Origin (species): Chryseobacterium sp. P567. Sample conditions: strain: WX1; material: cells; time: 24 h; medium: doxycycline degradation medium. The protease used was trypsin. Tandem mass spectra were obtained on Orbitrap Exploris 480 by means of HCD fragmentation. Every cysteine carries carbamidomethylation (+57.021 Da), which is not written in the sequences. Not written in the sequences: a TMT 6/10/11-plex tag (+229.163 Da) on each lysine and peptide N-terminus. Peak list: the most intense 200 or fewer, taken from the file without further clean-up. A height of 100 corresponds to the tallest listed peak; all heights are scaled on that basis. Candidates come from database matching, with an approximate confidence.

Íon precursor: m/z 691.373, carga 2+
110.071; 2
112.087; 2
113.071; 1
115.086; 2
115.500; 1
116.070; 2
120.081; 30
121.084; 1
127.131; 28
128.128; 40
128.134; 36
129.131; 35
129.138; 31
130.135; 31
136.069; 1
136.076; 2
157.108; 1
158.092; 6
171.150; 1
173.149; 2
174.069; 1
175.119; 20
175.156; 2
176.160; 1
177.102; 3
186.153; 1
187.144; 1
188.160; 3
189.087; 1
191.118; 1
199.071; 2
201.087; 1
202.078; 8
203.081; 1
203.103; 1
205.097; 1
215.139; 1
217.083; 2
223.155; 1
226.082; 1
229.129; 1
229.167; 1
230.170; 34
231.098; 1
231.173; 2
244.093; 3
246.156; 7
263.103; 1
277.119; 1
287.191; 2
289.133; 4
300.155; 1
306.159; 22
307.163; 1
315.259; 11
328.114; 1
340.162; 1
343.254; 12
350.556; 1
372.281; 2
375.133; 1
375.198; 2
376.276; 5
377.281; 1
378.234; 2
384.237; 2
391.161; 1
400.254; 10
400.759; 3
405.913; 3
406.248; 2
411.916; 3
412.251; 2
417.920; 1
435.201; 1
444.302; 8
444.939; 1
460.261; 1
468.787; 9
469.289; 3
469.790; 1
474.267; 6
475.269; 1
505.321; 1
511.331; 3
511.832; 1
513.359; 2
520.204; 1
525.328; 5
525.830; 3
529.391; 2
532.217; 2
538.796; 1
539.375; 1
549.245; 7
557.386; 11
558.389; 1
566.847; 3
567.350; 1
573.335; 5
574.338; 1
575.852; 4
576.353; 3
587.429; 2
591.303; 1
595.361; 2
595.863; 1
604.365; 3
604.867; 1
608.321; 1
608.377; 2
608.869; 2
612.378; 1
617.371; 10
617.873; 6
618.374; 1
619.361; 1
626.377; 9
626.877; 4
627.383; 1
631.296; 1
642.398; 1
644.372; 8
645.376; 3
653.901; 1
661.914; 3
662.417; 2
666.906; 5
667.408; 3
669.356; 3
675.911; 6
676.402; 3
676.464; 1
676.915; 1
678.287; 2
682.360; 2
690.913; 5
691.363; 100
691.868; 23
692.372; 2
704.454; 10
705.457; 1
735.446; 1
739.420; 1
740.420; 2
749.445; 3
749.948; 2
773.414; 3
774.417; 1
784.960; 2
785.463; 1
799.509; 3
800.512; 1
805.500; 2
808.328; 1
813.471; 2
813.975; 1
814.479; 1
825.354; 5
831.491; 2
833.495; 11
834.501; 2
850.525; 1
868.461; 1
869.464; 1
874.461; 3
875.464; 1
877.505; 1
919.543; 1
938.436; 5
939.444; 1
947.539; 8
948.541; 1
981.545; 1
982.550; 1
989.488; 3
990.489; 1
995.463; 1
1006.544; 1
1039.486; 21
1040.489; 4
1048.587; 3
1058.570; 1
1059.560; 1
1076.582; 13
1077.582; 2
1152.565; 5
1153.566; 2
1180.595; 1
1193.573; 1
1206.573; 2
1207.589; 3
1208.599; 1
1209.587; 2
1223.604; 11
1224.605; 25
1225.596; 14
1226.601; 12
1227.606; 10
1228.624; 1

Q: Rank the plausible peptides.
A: ITLFENEMR, probability 99%

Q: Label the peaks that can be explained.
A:
| m/z | ion |
|---|---|
| 112.087 | immonium R-NH3 |
| 120.081 | immonium F |
| 121.084 | immonium F isotope |
| 127.131 | reporter ion |
| 128.128 | reporter ion |
| 128.134 | reporter ion |
| 129.131 | reporter ion |
| 129.138 | reporter ion |
| 130.135 | reporter ion |
| 157.108 | y1-H2O |
| 158.092 | y1-NH3 |
| 175.119 | y1 |
| 187.144 | int(TL-CO) |
| 215.139 | int(TL) |
| 226.082 | int(EN-H2O) |
| 230.170 | cleaved tag |
| 231.173 | cleaved tag isotope |
| 244.093 | int(EN) |
| 277.119 | int(FE) |
| 289.133 | y2-NH3 |
| 306.159 | y2 |
| 307.163 | y2 isotope |
| 315.259 | a1 |
| 343.254 | b1 |
| 375.133 | int(NEM) |
| 391.161 | int(FEN) |
| 435.201 | y3 |
| 444.302 | b2 |
| 520.204 | int(FENE) |
| 529.391 | a3 |
| 532.217 | y4-NH3 |
| 539.375 | b3-H2O |
| 549.245 | y4 |
| 557.386 | b3 |
| 558.389 | b3 isotope |
| 678.287 | y5 |
| 682.360 | precursor-H2O++ |
| 704.454 | b4 |
| 705.457 | b4 isotope |
| 805.500 | a5 |
| 808.328 | y6-NH3 |
| 825.354 | y6 |
| 833.495 | b5 |
| 834.501 | b5 isotope |
| 919.543 | a6 |
| 938.436 | y7 |
| 939.444 | y7 isotope |
| 947.539 | b6 |
| 948.541 | b6 isotope |
| 1039.486 | y8 |
| 1040.489 | y8 isotope |
| 1048.587 | a7 |
| 1058.570 | b7-H2O |
| 1059.560 | b7-NH3 |
| 1076.582 | b7 |
| 1077.582 | b7 isotope |

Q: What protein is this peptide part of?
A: histidine kinase (EG352_12810, A0A3G5YZD4, Chryseobacterium indologenes), residues 222 to 230 (not unique: other genes encoding it, 5).